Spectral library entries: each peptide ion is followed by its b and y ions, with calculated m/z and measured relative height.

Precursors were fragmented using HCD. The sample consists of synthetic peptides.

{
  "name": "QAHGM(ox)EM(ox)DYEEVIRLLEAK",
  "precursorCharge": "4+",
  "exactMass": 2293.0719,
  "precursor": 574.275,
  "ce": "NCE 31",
  "ms2": [[1070.657,4,"y9"],[941.614,3,"y8"],[932.324,7,"b8"],[877.438,8,"y14(2+)"],[842.546,8,"y7"],[812.916,11,"y13(2+)"],[739.398,100,"y12(2+)"],[729.462,8,"y6"],[681.885,72,"y11(2+)"],[670.261,19,"b6"],[600.353,100,"y10(2+)"],[573.361,3,"y5"],[542.280,6,"y13(3+)"],[541.219,3,"b5"],[535.832,46,"y9(2+)"],[471.311,21,"y8(2+)"],[466.665,17,"b8(2+)"],[454.926,3,"y11(3+)"],[421.777,3,"y7(2+)"],[409.152,7,"b7(2+)"],[365.235,2,"y6(2+)"],[347.193,11,"y3"],[337.162,3,"b3"],[335.634,8,"b6(2+)"],[271.113,2,"b5(2+)"],[218.150,90,"y2"],[200.103,3,"b2"],[147.113,40,"y1"]]
}

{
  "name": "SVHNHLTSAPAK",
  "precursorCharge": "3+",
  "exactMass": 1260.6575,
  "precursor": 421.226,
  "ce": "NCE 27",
  "ms2": [[947.469,16,"b9"],[824.462,13,"y8"],[687.404,17,"y7"],[574.320,100,"y6"],[538.286,99,"y10(2+)"],[474.238,33,"b9(2+)"],[473.272,48,"y5"],[469.756,28,"y9(2+)"],[438.720,10,"b8(2+)"],[395.204,24,"b7(2+)"],[386.240,15,"y4"],[344.680,35,"b6(2+)"],[324.167,12,"b3"],[315.203,79,"y3"],[288.138,28,"b5(2+)"],[218.150,8,"y2"],[187.108,28,"b2"],[147.113,40,"y1"]]
}

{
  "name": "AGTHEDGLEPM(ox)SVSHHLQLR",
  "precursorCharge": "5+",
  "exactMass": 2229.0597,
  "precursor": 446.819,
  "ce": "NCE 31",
  "ms2": [[1076.596,10,"y9"],[989.564,1,"y8"],[910.390,13,"b9"],[890.495,37,"y7"],[803.464,22,"y6"],[781.348,39,"b8"],[668.263,40,"b7"],[666.405,100,"y5"],[660.846,23,"y11(2+)"],[612.319,25,"y10(2+)"],[611.242,4,"b6"],[538.802,88,"y9(2+)"],[529.346,86,"y4"],[504.225,2,"b10(2+)"],[496.215,7,"b5"],[495.286,21,"y8(2+)"],[455.699,14,"b9(2+)"],[445.751,54,"y7(2+)"],[440.900,42,"y11(3+)"],[416.262,40,"y3"],[402.235,36,"y6(2+)"],[391.177,7,"b8(2+)"],[367.172,2,"b4"],[333.706,49,"y5(2+)"],[288.203,12,"y2"],[175.119,27,"y1"],[129.066,8,"b2"]]
}

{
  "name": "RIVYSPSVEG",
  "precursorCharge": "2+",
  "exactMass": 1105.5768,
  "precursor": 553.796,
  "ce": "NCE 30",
  "ms2": [[902.509,100,"b8"],[803.441,85,"b7"],[619.356,56,"b5"],[575.267,3,"y6"],[532.324,19,"b4"],[516.280,1,"b9(2+)"],[488.235,11,"y5"],[451.758,1,"b8(2+)"],[402.224,8,"b7(2+)"],[369.261,10,"b3"],[358.708,3,"b6(2+)"],[310.182,3,"b5(2+)"],[304.150,8,"y3"],[270.192,1,"b2"],[205.082,28,"y2"]]
}

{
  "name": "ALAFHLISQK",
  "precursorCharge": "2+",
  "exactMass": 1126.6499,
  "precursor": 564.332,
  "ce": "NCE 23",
  "ms2": [[981.552,16,"b9"],[943.536,57,"y8"],[872.499,40,"y7"],[853.493,9,"b8"],[766.461,40,"b7"],[725.430,44,"y6"],[653.377,22,"b6"],[588.372,19,"y5"],[540.293,14,"b5"],[528.814,22,"y9(2+)"],[475.287,17,"y4"],[472.272,100,"y8(2+)"],[436.753,36,"y7(2+)"],[403.234,6,"b4"],[363.219,10,"y6(2+)"],[362.203,36,"y3"],[275.171,4,"y2"],[256.166,30,"b3"],[185.128,34,"b2"],[147.113,16,"y1"]]
}

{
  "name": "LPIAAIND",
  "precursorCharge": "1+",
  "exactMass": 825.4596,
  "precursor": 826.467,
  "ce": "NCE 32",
  "ms2": [[713.383,7,"y7"],[693.429,4,"b7"],[579.386,18,"b6"],[503.246,4,"y5"],[466.302,100,"b5"],[432.209,2,"y4"],[395.265,47,"b4"],[361.172,6,"y3"],[324.228,25,"b3"],[248.088,17,"y2"],[211.144,42,"b2"]]
}

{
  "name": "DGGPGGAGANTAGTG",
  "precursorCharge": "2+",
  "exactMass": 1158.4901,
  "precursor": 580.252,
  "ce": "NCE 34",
  "ms2": [[983.418,9,"b13"],[926.396,8,"b12"],[855.359,18,"b11"],[776.353,6,"y10"],[754.311,20,"b10"],[640.269,23,"b9"],[569.231,9,"b8"],[520.236,6,"y6"],[512.210,27,"b7"],[441.173,18,"b6"],[384.151,23,"b5"],[327.130,26,"b4"],[305.146,6,"y4"],[234.108,44,"y3"],[230.077,35,"b3"],[177.087,100,"y2"],[173.056,45,"b2"]]
}